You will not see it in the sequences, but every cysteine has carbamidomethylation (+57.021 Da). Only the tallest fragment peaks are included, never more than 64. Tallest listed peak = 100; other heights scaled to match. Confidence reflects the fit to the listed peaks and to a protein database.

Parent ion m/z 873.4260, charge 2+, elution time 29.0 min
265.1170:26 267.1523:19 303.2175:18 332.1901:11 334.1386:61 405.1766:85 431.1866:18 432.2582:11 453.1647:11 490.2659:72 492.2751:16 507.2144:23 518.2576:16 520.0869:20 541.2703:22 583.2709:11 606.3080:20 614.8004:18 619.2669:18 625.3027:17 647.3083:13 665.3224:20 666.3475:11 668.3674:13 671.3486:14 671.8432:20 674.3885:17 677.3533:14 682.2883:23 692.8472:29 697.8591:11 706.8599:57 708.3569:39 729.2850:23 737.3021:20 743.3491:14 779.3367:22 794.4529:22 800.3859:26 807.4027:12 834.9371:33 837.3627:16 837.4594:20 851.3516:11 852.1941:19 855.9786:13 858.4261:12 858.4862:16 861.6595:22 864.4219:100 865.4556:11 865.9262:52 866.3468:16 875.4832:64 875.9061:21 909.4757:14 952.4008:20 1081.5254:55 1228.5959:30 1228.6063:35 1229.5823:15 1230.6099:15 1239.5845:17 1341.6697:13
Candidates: {"FGEAIFGDDKSFEKR": "99%"}
Modifications: none | Mass error: -2.6 ppm | Explained intensity: 44% | Bonds covered: 9 of 14 | Observed mass: 1744.837 Da | Order not shown by the fragments: F1-E3, G7-D8, S11-F12, K14-R15
Explained peaks: y2 at 303.2175, b3 at 334.1386, b4 at 405.1766, y3 at 432.2582, a5 at 490.2659, b5 at 518.2576, y9++ at 541.2703, y10++ at 614.8004, b6-H2O at 647.3083, b6 at 665.3224, y5 at 666.3475, y11++ at 671.3486, y12-H2O++ at 697.8591, y12++ at 706.8599, y6 at 794.4529, b8 at 837.3627, prec-H2O++ at 864.4219, y7 at 909.4757, b9 at 952.4008, y9 at 1081.5254, y10 at 1228.5959, y11 at 1341.6697

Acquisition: The sample under study is from Flavobacterium sp. F52. The sample: material: whole cells; medium: minimal A medium with glucose. Proteolysis: trypsin. Spectra were acquired on Orbitrap Fusion.